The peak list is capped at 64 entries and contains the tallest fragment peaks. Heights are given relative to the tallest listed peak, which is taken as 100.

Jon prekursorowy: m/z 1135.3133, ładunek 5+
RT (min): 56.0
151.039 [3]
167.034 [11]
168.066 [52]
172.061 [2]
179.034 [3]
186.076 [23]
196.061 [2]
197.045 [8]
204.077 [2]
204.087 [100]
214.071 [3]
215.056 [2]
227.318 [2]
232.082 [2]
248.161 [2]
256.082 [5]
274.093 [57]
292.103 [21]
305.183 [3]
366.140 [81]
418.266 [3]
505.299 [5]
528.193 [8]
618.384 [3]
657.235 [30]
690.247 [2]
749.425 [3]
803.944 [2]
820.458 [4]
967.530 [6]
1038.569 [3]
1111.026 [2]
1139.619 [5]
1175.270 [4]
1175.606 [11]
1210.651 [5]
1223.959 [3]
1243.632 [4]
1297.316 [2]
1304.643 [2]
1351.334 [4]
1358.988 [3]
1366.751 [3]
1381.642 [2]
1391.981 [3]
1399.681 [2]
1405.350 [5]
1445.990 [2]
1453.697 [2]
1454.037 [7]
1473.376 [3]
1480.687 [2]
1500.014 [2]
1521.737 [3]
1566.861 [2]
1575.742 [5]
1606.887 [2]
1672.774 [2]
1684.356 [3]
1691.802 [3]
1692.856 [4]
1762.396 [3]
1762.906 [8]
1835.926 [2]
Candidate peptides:
* QLAHQSNSTNIFFSPVSIATAFAMLSLGTK carrying about 2491 Da of N-glycan of unsettled composition, probability 90%
Precursor neutral mass: 5671.530 Da
Annotation: {"248.16": "y(2)", "305.18": "y(3)", "418.27": "y(4)", "505.30": "y(5)", "618.38": "y(6)", "749.43": "y(7)", "820.46": "y(8)", "967.53": "y(9)", "1038.57": "y(10)", "1139.62": "y(11)", "1210.65": "y(12)", "1606.89": "y(16)", "803.94": "y(16) 2+", "168.07": "ox HexNAc-2H2O", "186.08": "ox HexNAc-H2O", "204.09": "ox HexNAc", "274.09": "ox NeuAc-H2O", "292.10": "ox NeuAc", "366.14": "ox HexHexNAc", "528.19": "ox Hex2HexNAc", "657.24": "ox HexHexNAcNeuAc", "1304.64": "Y4 3+", "1692.86": "Y1 2+"}

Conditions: The sample: material: plasma. Proteolytic enzyme: trypsin. Fragmentation: HCD.